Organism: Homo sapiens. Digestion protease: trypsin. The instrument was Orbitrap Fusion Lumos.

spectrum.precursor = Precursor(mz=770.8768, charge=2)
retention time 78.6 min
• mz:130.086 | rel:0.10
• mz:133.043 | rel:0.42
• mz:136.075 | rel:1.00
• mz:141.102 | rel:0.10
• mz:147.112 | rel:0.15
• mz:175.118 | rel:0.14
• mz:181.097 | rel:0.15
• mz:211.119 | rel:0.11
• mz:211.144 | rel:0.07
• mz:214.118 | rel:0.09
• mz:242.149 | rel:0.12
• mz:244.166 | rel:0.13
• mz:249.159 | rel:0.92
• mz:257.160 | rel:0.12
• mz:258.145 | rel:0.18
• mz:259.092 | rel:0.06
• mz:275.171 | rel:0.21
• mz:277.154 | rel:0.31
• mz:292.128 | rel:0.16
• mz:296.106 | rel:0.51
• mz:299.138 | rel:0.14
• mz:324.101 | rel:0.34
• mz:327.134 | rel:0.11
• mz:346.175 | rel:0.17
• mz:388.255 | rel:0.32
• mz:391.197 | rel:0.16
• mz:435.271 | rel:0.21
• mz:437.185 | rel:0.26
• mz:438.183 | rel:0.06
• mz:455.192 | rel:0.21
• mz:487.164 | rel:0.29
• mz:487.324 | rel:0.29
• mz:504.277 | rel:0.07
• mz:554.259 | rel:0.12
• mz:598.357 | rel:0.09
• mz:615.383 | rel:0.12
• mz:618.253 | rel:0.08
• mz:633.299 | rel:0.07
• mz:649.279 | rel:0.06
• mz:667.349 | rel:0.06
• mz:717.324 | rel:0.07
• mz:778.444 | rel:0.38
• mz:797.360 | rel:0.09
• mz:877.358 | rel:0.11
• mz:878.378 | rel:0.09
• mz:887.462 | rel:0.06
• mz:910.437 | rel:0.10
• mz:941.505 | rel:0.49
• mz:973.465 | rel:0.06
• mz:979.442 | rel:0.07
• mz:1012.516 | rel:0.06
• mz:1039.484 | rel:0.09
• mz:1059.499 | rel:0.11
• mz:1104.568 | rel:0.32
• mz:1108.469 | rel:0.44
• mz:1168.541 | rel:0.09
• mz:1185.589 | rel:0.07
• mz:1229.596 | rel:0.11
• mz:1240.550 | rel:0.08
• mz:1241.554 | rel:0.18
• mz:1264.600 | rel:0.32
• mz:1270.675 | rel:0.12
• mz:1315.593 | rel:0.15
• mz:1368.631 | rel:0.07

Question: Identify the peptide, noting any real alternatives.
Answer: LYC[Carbamidomethyl]YYYQVLQK - firm

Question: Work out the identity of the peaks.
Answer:
* 147.112 = y1
* 275.171 = y2
* 388.255 = y3
* 487.324 = y4
* 615.383 = y5
* 778.444 = y6
* 941.505 = y7
* 1104.568 = y8
* 1264.600 = y9
* 277.154 = b2
* 437.185 = b3
* 130.086 = y1-NH3
* 257.160 = y2-H2O
* 258.145 = y2-NH3
* 598.357 = y5-NH3
* 249.159 = a2
* 242.149 = internal LQ
* 292.128 = internal YQ
* 296.106 = internal YC[Carbamidomethyl]-CO
* 299.138 = internal YY-CO
* 324.101 = internal YC[Carbamidomethyl]
* 327.134 = internal YY
* 391.197 = internal YQV
* 455.192 = internal YYQ
* 487.164 = internal YC[Carbamidomethyl]Y
* 554.259 = internal YYQV
* 618.253 = internal YYYQ
* 133.043 = immonium C(cam)
* 136.075 = immonium Y

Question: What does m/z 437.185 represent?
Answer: m/z 437.185 corresponds to b3, i.e. the first 3 residues (LYC), charge 1+.

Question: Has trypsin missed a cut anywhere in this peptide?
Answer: Count: 0.